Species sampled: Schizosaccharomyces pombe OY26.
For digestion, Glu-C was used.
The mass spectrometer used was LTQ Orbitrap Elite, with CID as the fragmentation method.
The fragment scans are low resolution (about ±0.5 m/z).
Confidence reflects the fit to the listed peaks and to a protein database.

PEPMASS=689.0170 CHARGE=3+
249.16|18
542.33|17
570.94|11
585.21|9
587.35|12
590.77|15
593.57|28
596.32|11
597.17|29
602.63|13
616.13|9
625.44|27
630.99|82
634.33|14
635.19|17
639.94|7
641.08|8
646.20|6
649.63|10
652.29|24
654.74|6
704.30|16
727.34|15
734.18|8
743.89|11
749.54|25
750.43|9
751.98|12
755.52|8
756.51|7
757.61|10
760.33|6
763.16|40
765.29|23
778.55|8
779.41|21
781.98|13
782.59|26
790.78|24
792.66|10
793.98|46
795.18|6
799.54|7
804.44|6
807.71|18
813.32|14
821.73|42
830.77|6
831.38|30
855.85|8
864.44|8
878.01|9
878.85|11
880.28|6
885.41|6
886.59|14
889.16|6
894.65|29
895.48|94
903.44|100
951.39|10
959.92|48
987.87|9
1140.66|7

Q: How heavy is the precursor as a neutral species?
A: That works out to 2064.029 Da: (m/z − 1.00728) × 3.

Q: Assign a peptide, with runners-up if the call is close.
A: YIKAFRVFDKDNSGYIE (secure, 99%)

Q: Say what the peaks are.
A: {"y14^2+": 831.38, "y15^3+ +K": 597.17, "y16^2+ +I": 951.39, "b6": 779.41, "b9 +VFD": 1140.66, "b9^2+": 570.94, "b12^2+ +KDN": 749.54, "b14^2+ +SG": 821.73, "b15^2+ +Y": 903.44, "b15^3+": 602.63, "b16^2+ +I": 959.92, "a2": 249.16}

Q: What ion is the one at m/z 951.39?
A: At m/z 951.39: y16^2+, corresponding to the last 16 residues (IKAFRVFDKDNSGYIE), charge 2+.

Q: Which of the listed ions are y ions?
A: y14, y15 and y16.